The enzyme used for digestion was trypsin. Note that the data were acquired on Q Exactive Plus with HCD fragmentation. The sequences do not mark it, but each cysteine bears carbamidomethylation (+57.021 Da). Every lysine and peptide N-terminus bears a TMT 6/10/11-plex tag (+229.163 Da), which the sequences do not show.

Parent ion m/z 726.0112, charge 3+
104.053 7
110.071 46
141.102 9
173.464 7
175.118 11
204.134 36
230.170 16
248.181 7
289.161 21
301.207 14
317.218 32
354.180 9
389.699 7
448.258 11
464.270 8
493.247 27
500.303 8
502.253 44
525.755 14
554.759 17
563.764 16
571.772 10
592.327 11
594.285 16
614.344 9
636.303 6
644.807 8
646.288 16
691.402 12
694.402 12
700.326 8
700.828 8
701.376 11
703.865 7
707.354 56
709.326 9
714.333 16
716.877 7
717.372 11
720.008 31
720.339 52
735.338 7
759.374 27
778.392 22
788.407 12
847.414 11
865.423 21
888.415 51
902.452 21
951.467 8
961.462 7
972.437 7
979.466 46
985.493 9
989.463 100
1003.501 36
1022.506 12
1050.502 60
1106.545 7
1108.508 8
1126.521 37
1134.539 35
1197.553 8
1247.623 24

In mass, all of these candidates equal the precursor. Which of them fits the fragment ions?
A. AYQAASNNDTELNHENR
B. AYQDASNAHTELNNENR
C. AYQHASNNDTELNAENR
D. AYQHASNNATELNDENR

Candidate B, AYQDASNAHTELNNENR.

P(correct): 0.99
Matched peaks:
y1 +R: 175.12
y2 +N: 289.16
y5 +NNE: 646.29
y6 +L: 759.37
y7 +E: 888.42
y8 +T: 989.46
y9 +H: 1126.52
y9 2+: 563.76
y10 +A: 1197.55
y13 2+ +ASN: 735.34
b1 +A: 301.21
b2 +Y: 464.27
b3 +Q: 592.33
b4 +D: 707.35
b5 +A: 778.39
b6 +S: 865.42
b7 +N: 979.47
b8 +A: 1050.50
b9 2+ +H: 594.29
b10 2+ +T: 644.81
b11 2+ +E: 709.33
y8-NH3: 972.44
y9-H2O: 1108.51
y9-H2O 2+: 554.76
b6-H2O: 847.41
b7-H2O: 961.46
b11-H2O 2+: 700.33
a7: 951.47
a8: 1022.51
precursor-H2O 3+: 720.01
precursor-NH3 3+: 720.34
H immonium: 110.07
cleaved tag: 230.17
b11-H2O 2+ isotope: 700.83